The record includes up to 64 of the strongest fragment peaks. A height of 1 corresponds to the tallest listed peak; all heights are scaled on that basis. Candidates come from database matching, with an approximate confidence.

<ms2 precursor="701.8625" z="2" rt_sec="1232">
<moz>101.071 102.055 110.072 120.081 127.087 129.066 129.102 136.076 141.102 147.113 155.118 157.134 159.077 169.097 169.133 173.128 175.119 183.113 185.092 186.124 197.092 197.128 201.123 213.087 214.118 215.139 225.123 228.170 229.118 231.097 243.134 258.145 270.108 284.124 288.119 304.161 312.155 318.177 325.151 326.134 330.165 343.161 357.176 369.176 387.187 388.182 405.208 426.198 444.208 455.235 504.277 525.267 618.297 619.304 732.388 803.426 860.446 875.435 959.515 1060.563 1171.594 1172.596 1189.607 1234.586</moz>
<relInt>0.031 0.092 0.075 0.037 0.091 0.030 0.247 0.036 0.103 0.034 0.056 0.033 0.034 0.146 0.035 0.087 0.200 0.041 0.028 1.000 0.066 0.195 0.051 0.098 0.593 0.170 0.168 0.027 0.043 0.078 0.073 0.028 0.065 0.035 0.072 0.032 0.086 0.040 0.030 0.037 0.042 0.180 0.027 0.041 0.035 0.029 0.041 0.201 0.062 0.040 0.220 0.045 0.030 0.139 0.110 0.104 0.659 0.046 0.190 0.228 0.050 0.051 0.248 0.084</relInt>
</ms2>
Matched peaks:
- 175.12: y1 +R
- 304.16: y2 +E
- 405.21: y3 +T
- 504.28: y4 +V
- 619.30: y5 +D
- 732.39: y6 +I
- 803.43: y7 +A
- 860.45: y8 +G
- 959.52: y9 +V
- 1060.56: y10 +T
- 1189.61: y11 +Q[+0.9840]
- 214.12: b2 +NV
- 343.16: b3 +Q[+0.9840]
- 444.21: b4 +T
- 388.18: y3-NH3
- 1171.59: y11-H2O
- 197.09: b2-NH3
- 325.15: b3-H2O
- 326.13: b3-NH3
- 426.20: b4-H2O
- 525.27: b5-H2O
- 186.12: a2
- 101.07: internal GA-CO
- 129.07: internal GA
- 173.13: internal TV-CO
- 183.11: internal TV-H2O
- 201.12: internal TV
- 213.09: internal Q[+0.9840]T-H2O
- 229.12: internal VQ[+0.9840]
- 231.10: internal Q[+0.9840]T
- 258.15: internal TVG
- 312.16: internal VQ[+0.9840]T-H2O
- 330.17: internal VQ[+0.9840]T
- 357.18: internal GAID
- 387.19: internal Q[+0.9840]TVG
- 102.06: E immonium
- 1172.60: y11-H2O isotope
Best hit: NVQ[+0.9840]TVGAIDVTER (confidence 99%)
Molecular formula: C58H99N17O23
Calculated mass: 1401.7100 Da
Intensity explained: 72%
Bonds covered: 11 of 12
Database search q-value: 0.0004
Organism: Acetivibrio thermocellus
Precursor neutral mass: 1401.710 Da
Order taken from the database: N1-V2

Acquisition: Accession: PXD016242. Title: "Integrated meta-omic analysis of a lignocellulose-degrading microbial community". The sample: organism: SEM1b microbial consortium (Ruminiclostridium thermocellum, Coprothermobacter proteolyticus, Methanothermobacter thermautotrophicus and others); material: cells from culture; medium: spruce cellulose medium; time: 13 h. The proteins had been digested by trypsin. Instrument and fragmentation method: Q Exactive, HCD.